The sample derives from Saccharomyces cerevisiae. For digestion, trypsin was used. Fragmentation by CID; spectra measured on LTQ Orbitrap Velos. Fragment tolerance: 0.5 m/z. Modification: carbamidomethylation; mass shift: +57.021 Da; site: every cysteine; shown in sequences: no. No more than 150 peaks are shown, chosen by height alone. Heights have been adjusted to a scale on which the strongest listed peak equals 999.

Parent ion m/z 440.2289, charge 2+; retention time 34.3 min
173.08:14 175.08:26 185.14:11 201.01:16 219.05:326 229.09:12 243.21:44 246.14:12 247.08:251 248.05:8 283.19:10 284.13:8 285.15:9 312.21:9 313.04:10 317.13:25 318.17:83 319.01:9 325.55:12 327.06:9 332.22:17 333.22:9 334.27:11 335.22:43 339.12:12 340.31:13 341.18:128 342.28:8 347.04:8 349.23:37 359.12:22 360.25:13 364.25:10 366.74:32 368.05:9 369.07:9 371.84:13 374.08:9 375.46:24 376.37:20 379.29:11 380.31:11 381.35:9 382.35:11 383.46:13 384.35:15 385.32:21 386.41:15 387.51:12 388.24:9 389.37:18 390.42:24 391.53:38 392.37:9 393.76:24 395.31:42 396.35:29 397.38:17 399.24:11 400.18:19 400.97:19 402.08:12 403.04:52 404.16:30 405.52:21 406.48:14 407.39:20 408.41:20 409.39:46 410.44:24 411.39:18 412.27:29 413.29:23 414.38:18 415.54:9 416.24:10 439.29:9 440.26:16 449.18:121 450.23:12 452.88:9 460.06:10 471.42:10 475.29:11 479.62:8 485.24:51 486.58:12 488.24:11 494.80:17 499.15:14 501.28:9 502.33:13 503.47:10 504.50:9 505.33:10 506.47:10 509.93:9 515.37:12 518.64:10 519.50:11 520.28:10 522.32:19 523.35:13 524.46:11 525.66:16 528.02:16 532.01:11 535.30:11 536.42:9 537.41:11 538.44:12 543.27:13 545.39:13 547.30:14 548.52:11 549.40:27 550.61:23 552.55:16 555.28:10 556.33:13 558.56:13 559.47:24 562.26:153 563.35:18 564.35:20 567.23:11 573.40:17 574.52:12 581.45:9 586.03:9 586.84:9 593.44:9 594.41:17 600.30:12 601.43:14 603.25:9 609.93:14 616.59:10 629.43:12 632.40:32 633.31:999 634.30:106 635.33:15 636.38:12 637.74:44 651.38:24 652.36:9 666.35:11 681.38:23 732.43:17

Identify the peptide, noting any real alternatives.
{"FVALNCR": 0.99}

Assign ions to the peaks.
175.08	y1
219.05	a2
247.08	b2
318.17	b3
335.22	y2
449.18	y3
450.23	y3 isotope
562.26	y4
563.35	y4 isotope
633.31	y5
634.30	y5 isotope

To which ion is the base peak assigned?
The peak at m/z 633.31 comes from y5, that is, the last 5 residues (ALNCR), charge 1+.